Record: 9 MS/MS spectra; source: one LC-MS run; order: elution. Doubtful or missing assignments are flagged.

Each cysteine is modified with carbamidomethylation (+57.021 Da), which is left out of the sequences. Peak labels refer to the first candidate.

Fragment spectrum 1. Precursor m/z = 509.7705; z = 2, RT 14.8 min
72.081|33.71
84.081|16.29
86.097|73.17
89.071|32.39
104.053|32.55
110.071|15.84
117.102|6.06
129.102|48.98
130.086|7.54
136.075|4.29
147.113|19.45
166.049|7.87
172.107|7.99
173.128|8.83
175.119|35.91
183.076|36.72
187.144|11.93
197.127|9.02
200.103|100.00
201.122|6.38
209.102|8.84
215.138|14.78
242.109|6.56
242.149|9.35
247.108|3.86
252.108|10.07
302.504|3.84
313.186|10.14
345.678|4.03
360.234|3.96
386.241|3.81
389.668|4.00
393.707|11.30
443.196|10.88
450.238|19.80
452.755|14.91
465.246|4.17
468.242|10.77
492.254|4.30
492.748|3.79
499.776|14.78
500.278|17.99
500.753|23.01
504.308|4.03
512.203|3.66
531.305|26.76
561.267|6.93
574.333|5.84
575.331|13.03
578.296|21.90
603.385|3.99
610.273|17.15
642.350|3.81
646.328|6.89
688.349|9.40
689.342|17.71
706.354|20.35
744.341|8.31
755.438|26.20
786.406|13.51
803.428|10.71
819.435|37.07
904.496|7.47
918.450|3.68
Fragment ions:
200.103,b2
86.097,imm(L/I)
129.102,y1-H2O
819.435,y7
183.076,b2-NH3
72.081,imm(V)
104.053,imm(M)
755.438,y7-CH4SO
578.296,y5
706.354,y6
450.238,y4
147.113,y1
84.081,imm(K-NH3)
313.186,b3
242.149,QL internal
172.107,a2
130.086,y1-NH3
561.267,y5-NH3
386.241,y4-CH4SO
Top hit: AQLQQGM(ox)VK
Confidence: 0.99

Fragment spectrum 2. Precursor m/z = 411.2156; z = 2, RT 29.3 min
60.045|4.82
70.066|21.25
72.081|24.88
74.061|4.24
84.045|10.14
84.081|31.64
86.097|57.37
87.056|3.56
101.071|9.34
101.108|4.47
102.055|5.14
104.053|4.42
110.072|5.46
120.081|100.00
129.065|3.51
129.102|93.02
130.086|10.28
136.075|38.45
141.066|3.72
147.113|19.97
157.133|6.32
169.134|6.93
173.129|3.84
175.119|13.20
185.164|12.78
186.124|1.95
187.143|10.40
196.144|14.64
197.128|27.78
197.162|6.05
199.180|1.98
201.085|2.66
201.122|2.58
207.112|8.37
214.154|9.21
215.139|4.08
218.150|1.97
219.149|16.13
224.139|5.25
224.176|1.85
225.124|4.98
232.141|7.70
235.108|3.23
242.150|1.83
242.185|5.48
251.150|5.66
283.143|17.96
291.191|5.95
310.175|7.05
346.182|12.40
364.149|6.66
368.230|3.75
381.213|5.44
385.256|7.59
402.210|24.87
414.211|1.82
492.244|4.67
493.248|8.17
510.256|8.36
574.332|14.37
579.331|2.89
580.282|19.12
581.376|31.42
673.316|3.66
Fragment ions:
120.081,imm(F)
86.097,imm(L/I)
402.210,parent-H2O²⁺
580.282,y5
175.119,y1
346.182,y3
84.045,imm(Q-NH3)
101.071,a1
214.154,a2
493.248,y4
232.141,y2
224.139,b2-H2O
225.124,b2-NH3
60.045,imm(S)
87.056,imm(N)
242.150,b2
Top hit: QLSFNGR
Confidence: 0.99

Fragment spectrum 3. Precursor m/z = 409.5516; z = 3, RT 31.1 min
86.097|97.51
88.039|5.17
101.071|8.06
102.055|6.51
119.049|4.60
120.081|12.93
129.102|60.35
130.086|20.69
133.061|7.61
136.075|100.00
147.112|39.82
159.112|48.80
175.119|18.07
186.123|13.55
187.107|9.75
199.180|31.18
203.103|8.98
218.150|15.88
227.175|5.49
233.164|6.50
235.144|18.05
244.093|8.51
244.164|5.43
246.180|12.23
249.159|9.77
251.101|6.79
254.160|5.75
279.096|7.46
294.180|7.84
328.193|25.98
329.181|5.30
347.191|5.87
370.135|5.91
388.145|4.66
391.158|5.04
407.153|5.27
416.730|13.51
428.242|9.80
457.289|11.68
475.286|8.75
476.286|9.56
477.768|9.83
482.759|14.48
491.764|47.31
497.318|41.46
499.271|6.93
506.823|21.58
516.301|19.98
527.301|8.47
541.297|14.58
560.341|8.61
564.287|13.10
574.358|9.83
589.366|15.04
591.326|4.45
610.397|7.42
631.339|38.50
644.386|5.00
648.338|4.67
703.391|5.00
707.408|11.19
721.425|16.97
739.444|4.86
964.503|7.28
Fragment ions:
136.075,imm(Y)
129.102,y1-H2O
147.112,y1
130.086,y1-NH3
235.144,a2
721.425,y6
218.150,y2
482.759,y8²⁺
416.730,y7-NH3²⁺
564.287,y9²⁺
120.081,imm(F)
574.358,y5
475.286,y4
101.071,imm(Q)
964.503,y8
102.055,imm(E)
347.191,y3
329.181,y3-H2O
407.153,YDQ internal
88.039,imm(D)
391.158,DQF internal
Top hit: VYDQFVKEAK
Confidence: 0.99

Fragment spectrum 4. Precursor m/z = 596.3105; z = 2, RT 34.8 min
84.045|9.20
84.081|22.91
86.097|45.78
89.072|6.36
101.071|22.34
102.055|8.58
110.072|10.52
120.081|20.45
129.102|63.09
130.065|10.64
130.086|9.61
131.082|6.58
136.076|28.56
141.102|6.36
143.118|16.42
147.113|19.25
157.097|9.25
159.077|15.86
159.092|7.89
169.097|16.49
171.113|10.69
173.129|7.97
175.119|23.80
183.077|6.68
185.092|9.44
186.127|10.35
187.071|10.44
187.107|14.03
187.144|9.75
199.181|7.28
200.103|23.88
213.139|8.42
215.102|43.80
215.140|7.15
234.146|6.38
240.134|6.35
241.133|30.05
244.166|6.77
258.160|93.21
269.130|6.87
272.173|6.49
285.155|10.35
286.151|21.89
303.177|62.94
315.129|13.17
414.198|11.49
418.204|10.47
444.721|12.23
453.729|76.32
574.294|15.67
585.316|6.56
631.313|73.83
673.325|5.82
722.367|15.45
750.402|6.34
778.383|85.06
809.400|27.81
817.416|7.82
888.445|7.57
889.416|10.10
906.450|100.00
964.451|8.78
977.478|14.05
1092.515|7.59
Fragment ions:
86.097,imm(L/I)
136.076,imm(Y)
175.119,y1
159.077,b2
131.082,a2
585.316,y6
272.173,y2
Top hit: ASAYTLGANAPR
Confidence: 0.60
Likely co-fragmented peptide: VDAQFGGVDQR, 2+, precursor 596.29. Ions: b2 215.102, y2 303.177, b4 414.198, y3 418.204, y5 574.294, y6 631.313, y7 778.383, y9 977.478

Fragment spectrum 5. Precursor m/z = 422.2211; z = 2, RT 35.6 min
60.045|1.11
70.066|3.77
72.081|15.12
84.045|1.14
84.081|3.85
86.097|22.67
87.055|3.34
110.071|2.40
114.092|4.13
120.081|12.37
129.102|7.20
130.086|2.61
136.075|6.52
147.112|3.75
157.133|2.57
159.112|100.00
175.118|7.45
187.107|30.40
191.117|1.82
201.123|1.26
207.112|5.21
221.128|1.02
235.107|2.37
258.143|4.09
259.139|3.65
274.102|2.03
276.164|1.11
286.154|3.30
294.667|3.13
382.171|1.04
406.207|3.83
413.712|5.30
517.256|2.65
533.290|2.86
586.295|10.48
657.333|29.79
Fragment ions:
159.112,a2
187.107,b2
657.333,y5
72.081,imm(V)
120.081,imm(F)
586.295,y4
175.118,y1
136.075,imm(Y)
207.112,AY-CO internal
258.143,b3
406.207,y3-NH3
259.139,y2-NH3
235.107,AY internal
276.164,y2
60.045,a1
Top hit: SVAYFTR
Confidence: 0.85

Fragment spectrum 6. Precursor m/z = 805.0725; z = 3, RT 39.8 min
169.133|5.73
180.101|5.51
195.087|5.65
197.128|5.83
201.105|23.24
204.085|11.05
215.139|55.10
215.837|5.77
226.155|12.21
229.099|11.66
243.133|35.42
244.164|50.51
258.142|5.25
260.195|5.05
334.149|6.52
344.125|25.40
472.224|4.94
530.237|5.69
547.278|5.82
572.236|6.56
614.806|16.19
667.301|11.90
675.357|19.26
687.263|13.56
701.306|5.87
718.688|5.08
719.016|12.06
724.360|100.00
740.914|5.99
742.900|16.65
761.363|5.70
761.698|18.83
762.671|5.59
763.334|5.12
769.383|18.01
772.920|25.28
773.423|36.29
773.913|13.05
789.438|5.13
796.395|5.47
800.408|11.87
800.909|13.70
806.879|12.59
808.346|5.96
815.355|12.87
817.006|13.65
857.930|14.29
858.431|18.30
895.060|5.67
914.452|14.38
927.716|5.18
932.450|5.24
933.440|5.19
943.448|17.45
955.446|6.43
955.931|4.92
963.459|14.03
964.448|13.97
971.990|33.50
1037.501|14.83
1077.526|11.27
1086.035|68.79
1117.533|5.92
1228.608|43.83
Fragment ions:
1086.035,y19²⁺
215.139,a2
244.164,y2
1228.608,y11
243.133,b2
971.990,y17²⁺
344.125,PMD internal
201.105,PM-CO internal
675.357,y6
858.431,y15²⁺+i
742.900,y13²⁺
614.806,y11²⁺
1037.501,y18²⁺
914.452,y16²⁺
857.930,y15²⁺
963.459,y17-NH3²⁺
800.909,y14²⁺+i
687.263,PMDIDD internal
226.155,y2-H2O
800.408,y14²⁺
229.099,PM internal
1077.526,y19-NH3²⁺
572.236,PMDID internal
Top hit: IEPMDIDDKKPDNNITQTTPK
Confidence: 0.90

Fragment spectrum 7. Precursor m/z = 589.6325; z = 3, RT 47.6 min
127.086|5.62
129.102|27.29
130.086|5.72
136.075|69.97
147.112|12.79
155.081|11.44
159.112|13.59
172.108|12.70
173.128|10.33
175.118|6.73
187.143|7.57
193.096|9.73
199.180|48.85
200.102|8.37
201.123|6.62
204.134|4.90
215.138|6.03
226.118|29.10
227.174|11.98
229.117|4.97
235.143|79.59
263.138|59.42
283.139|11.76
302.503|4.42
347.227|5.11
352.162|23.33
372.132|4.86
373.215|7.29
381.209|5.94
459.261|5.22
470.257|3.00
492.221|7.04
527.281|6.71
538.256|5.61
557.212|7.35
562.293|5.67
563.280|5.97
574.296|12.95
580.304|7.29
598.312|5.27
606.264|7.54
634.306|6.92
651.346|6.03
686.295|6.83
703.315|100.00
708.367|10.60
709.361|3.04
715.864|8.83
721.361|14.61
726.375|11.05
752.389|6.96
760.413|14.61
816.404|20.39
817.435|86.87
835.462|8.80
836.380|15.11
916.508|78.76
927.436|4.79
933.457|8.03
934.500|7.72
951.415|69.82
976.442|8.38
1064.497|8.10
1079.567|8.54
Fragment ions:
703.315,y6
226.118,AGP internal
129.102,y1-H2O
352.162,y6²⁺
816.404,y7
147.112,y1
172.108,a2
283.139,GPQ internal
726.375,b8
708.367,b8-H2O
200.102,b2
606.264,y5
557.212,PNCNA internal
580.304,b6-H2O
492.221,y4
686.295,y6-NH3
527.281,PSLTAG internal
201.123,y2-NH3
651.346,b7-H2O
130.086,y1-NH3
598.312,b6
372.132,PNC internal
927.436,y8-NH3
470.257,PSLTA internal
Top hit: QAPSLTAGPQLPNCNAK
Confidence: 0.99

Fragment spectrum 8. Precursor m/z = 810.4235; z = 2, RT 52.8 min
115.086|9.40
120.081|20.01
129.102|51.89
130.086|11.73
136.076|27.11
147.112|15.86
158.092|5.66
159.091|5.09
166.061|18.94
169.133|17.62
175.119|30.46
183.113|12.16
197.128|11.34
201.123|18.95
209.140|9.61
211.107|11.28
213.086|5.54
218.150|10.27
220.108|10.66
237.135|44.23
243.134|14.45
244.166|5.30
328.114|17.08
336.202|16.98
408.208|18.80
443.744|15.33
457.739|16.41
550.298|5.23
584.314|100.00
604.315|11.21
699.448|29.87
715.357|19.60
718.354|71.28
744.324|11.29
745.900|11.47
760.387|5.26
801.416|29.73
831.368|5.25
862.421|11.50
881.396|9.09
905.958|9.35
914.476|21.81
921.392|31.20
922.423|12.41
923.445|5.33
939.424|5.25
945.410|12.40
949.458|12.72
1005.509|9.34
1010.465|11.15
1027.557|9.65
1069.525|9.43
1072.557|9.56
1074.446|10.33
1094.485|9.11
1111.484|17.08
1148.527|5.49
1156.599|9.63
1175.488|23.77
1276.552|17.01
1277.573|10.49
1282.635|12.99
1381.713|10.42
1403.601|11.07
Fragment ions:
921.392,b7
175.119,y1
699.448,y6
801.416,parent-H2O²⁺
136.076,imm(Y)
745.900,y12²⁺
1072.557,y9
158.092,y1-NH3
1148.527,b9
Top hit: EYVREEDINLAIR
Confidence: 0.90
Likely co-fragmented peptide: KM(ox)AASVNPVIEVTENSGEYTM(ox)K, 3+, precursor 810.72. Ions: y1 147.112, b7 718.354, y6 744.324, b9 914.476, b10 1027.557, b11 1156.599, y10 1175.488, y12 1403.601

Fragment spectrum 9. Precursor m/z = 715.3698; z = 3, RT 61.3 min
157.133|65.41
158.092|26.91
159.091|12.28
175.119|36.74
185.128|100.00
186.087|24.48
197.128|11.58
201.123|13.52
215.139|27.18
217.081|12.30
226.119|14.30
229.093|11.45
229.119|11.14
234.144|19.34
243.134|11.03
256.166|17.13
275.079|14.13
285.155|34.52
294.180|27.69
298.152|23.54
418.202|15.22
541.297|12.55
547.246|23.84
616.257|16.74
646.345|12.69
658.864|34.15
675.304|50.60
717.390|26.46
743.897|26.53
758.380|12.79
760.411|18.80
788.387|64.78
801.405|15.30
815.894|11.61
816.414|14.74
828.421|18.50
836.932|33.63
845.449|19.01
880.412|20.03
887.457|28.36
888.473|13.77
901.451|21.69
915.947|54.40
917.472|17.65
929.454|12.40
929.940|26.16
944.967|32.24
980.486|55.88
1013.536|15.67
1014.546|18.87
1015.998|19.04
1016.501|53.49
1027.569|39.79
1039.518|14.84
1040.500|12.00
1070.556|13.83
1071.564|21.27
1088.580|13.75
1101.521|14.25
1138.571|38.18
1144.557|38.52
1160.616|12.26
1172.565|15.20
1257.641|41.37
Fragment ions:
185.128,b2
157.133,a2
788.387,y6
980.486,y17²⁺
1016.501,y8
675.304,y5
1257.641,b12
1144.557,y9
175.119,y1
836.932,y14²⁺
944.967,y16²⁺
887.457,b9
158.092,y1-NH3
743.897,y12²⁺
547.246,y4
901.451,y15²⁺
1015.998,y18²⁺
828.421,y14-NH3²⁺
256.166,b3
801.405,y13²⁺
418.202,y3
201.123,EV-CO internal
217.081,SE internal
229.119,EV internal
Top hit: LAASEADTKLQEVLQENER
Confidence: 0.90

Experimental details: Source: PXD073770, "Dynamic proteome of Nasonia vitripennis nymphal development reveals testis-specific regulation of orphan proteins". Material from Nasonia vitripennis was analysed. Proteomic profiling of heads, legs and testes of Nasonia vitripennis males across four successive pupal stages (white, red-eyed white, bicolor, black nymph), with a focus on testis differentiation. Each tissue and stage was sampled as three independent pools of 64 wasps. Digestion enzyme: trypsin. The instrument was Q Exactive HF.